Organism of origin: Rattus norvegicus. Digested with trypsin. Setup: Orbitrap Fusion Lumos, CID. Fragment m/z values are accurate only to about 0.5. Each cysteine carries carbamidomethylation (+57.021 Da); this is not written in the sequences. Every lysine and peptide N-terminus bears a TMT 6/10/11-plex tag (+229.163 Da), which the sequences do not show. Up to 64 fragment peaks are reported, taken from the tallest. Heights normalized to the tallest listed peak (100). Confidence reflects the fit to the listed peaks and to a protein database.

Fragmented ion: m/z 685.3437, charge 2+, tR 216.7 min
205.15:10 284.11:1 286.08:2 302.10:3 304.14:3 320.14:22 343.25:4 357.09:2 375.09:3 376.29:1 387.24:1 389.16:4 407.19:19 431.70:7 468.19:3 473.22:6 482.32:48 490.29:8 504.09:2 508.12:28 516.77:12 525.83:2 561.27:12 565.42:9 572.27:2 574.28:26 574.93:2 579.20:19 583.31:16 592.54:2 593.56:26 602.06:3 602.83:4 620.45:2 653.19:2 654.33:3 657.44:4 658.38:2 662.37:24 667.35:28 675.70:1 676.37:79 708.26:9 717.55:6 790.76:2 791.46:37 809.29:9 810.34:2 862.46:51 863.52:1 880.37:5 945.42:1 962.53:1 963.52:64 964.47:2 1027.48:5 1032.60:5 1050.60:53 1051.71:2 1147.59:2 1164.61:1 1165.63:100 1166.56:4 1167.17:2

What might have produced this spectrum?
LFATEATSDW
How sure: 99%

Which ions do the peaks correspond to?
* 205.15 = y1+
* 302.10 = y2-H2O+
* 320.14 = y2+
* 343.25 = b1+
* 389.16 = y3-H2O+
* 407.19 = y3+
* 473.22 = b2-NH3+
* 490.29 = b2+
* 508.12 = y4+
* 561.27 = b3+
* 579.20 = y5+
* 662.37 = b4+
* 676.37 = precursor-H2O++
* 708.26 = y6+
* 791.46 = b5+
* 809.29 = y7+
* 810.34 = y7+ 13C
* 862.46 = b6+
* 863.52 = b6+ 13C
* 880.37 = y8+
* 963.52 = b7+
* 964.47 = b7+ 13C
* 1027.48 = y9+
* 1032.60 = b8-H2O+
* 1050.60 = b8+
* 1051.71 = b8+ 13C
* 1147.59 = b9-H2O+
* 1165.63 = b9+
* 1166.56 = b9+ 13C

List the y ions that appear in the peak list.
y1, y2, y3, y4, y5, y6, y7, y8 and y9.

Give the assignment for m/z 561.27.
The m/z 561.27 peak is b3+, meaning the first 3 residues (LFA), charge 1+.

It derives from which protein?
Carbamoyl-phosphate synthase [ammonia], mitochondrial (Cps1, P07756), residues 1388 to 1397.

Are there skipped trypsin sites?
Count: 0.